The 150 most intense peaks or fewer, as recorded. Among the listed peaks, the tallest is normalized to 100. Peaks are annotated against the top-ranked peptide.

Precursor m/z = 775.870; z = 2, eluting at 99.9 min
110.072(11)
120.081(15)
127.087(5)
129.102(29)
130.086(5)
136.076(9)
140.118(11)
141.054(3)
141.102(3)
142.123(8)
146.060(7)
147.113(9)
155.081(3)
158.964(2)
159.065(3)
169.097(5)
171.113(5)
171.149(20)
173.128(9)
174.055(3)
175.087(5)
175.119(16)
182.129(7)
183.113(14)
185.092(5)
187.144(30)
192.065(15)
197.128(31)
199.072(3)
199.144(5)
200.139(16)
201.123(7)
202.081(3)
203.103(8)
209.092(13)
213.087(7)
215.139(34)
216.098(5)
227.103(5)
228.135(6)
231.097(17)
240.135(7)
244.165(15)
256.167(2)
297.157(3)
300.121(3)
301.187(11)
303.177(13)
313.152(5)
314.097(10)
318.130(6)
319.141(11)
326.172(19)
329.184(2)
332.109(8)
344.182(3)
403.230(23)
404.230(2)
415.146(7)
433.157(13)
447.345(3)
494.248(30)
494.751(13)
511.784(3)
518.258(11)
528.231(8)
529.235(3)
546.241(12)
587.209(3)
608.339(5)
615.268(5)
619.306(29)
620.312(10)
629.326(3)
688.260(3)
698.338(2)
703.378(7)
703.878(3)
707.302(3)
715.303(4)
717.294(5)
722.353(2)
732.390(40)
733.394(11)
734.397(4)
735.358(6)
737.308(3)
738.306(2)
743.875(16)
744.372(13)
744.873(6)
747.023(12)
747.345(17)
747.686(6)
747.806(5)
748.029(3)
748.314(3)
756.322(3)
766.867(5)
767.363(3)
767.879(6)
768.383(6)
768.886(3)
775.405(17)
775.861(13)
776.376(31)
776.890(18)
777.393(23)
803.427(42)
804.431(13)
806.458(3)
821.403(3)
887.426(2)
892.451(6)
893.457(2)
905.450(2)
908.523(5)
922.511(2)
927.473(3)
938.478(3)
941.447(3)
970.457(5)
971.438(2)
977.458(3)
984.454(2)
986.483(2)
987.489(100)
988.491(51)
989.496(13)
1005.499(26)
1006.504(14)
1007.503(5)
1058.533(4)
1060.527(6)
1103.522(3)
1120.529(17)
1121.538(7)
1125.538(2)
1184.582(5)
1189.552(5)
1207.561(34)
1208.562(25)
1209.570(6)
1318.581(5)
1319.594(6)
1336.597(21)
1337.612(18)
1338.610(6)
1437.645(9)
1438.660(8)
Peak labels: 175.119 y1, 187.144 a2, 197.128 b2-H2O, 203.103 internal TE-CO, 213.087 internal TE-H2O, 215.139 b2, 231.097 internal TE, 300.121 internal TES-H2O, 314.097 internal ESD-H2O, 318.130 internal TES, 326.172 b3-H2O, 332.109 internal ESD, 344.182 b3, 403.230 y3, 404.230 y3 isotope, 433.157 internal TESD, 494.248 y8-H2O++, 494.751 y8-H2O++ isotope, 518.258 y4, 528.231 b5-H2O, 529.235 b5-H2O isotope, 546.241 b5, 619.306 y5, 620.312 y5 isotope, 732.390 y6, 733.394 y6 isotope, 734.397 y6 2nd isotope, 766.867 precursor-H2O++, 767.363 precursor-H2O++ isotope, 803.427 y7, 804.431 y7 isotope, 987.489 y8-H2O, 988.491 y8-H2O isotope, 989.496 y8-H2O 2nd isotope, 1005.499 y8, 1006.504 y8 isotope, 1007.503 y8 2nd isotope, 1120.529 y9, 1121.538 y9 isotope, 1189.552 y10-H2O, 1207.561 y10, 1208.562 y10 isotope, 1209.570 y10 2nd isotope, 1318.581 y11-H2O, 1319.594 y11-H2O isotope, 1336.597 y11, 1337.612 y11 isotope, 1338.610 y11 2nd isotope, 1437.645 y12, 1438.660 y12 isotope
Call: ITESDW[Oxidation]ALTDVER
Estimated probability: 0.90
Modified residues: oxidation on W6
Elemental formula: C66H103N17O26
Matched intensity: 55%
Neutral mass: 1549.725 Da

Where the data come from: Organism(s): Arabidopsis thaliana. 10-day-old seedlings formaldehyde cross-linked; nuclei isolated, chromatin sonicated; anti-GFP immunoprecipitation; glycine elution, trypsin digestion; nanoLC (UltiMate 3000, 2 h gradient) on Q Exactive. Sample conditions: material: seedling nuclei; time: 10 days old; genotype: DEK3 T313D-GFP (phospho-mimic); treatment: GFP immunoprecipitation; extract: anti-GFP pull-down of cross-linked nuclear extract. The protease used was trypsin. For these measurements the instrument was Q Exactive and fragmentation was done by HCD.